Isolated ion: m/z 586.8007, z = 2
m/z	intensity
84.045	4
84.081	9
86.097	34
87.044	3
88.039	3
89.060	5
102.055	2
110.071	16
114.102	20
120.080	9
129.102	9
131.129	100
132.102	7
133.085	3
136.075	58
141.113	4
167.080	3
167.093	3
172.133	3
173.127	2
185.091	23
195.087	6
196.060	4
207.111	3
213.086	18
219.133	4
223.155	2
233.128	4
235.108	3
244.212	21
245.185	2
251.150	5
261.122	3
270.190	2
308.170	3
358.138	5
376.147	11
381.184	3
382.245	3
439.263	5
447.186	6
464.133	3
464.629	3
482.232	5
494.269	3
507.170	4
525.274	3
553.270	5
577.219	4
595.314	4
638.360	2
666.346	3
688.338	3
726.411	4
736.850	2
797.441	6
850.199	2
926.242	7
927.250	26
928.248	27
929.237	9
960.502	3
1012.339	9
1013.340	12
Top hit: DPYATSVGHLI
Confidence: almost certain
Intensity explained: 36%
Bond coverage: 7 of 10
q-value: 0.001
Organism: Homo sapiens
Neutral mass: 1171.587 Da
Labelled peaks:
m/z 86.097: L/I immonium
m/z 88.039: a1
m/z 110.071: H immonium
m/z 132.102: y1
m/z 136.075: Y immonium
m/z 185.091: a2
m/z 213.086: b2
m/z 245.185: y2
m/z 308.170: int(GHL)
m/z 358.138: b3-H2O
m/z 376.147: b3
m/z 381.184: int(SVGH)
m/z 382.245: y3
m/z 439.263: y4
m/z 447.186: b4
m/z 726.411: y7
m/z 797.441: y8
m/z 960.502: y9

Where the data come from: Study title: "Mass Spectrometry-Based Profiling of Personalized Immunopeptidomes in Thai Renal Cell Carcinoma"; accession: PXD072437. The biological material was derived from Homo sapiens. Immunopeptidomes of renal cell carcinoma tumours from 13 patients were profiled to find tumour-specific HLA class I ligands and neoantigens. Patient exome sequencing gave personalised protein databases. Peptides were identified by database search and de novo sequencing, and each tumour's peptides were fractionated and run as a fraction series. Experimental condition: material: kidney tumour tissue; clinical group: renal cell carcinoma; extract: HLA class I immunopeptides (W6/32 immunoprecipitation); fraction: 4. The analysis was done without digesting the sample with a protease. Acquisition was done on Q Exactive HF.